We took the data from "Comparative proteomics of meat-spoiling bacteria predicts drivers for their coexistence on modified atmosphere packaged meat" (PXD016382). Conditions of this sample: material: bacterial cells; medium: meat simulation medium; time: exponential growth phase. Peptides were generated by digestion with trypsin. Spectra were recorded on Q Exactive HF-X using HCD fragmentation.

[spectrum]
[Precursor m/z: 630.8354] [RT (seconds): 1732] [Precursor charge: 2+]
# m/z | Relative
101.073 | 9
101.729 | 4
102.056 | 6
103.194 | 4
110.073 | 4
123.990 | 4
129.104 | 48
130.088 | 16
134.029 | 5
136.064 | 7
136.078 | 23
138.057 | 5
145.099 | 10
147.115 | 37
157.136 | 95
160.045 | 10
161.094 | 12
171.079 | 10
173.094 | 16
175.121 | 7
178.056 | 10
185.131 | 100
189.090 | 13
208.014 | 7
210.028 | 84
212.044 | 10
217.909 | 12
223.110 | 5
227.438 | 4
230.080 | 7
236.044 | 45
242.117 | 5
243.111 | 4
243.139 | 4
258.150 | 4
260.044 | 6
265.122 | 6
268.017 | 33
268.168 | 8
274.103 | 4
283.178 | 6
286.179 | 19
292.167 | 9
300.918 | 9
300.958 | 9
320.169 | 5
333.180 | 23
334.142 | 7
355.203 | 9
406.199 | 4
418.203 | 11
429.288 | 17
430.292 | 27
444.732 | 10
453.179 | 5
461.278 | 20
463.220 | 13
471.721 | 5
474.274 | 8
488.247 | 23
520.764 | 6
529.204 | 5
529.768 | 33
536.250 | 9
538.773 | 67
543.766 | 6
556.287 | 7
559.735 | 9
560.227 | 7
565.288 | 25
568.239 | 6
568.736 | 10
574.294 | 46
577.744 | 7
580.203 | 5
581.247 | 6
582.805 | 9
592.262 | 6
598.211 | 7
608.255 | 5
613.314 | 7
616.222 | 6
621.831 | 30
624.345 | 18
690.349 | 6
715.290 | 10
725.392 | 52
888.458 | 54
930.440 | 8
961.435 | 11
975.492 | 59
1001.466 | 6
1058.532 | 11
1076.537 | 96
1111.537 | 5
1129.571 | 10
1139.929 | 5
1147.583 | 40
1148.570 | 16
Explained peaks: y(1) (147.115), y(3) (333.180), y(4) (461.278), y(5) (624.345), y(6) (725.392), y(7) (888.458), y(7)^2 (444.732), y(8) (975.492), y(8)^2 (488.247), y(9) (1076.537), y(9)^2 (538.773), y(10) (1147.583), y(10)^2 (574.294), b(2) (185.131), b(3) (286.179), y(1)-18 (129.104), y(1)-17 (130.088), y(2)-18 (258.150), y(9)-18 (1058.532), y(9)-18^2 (529.768), y(10)-18 (1129.571), y(10)-18^2 (565.288), b(3)-18 (268.168), b(4)-18 (355.203), a(2) (157.136), parent-18^2 (621.831), internal-AT-28 (145.099), internal-TS-28 (161.094), internal-TS-18 (171.079), internal-AT (173.094), internal-TS (189.090), internal-YT (265.122), internal-YK (292.167), internal-YTYK (556.287), immonium E (102.056), immonium Y (136.078)
Match: IATSYTYKGEK, probability 99%
Monoisotopic mass: 1259.6398 Da
Precursor error: +13.1 ppm
Explained intensity: 64%
Source protein: Adenylosuccinate synthetase (purA, A0AB35FY67)
Location: 341-351
Measured neutral mass: 1259.656 Da
Residues whose order the peaks leave open: G9-E10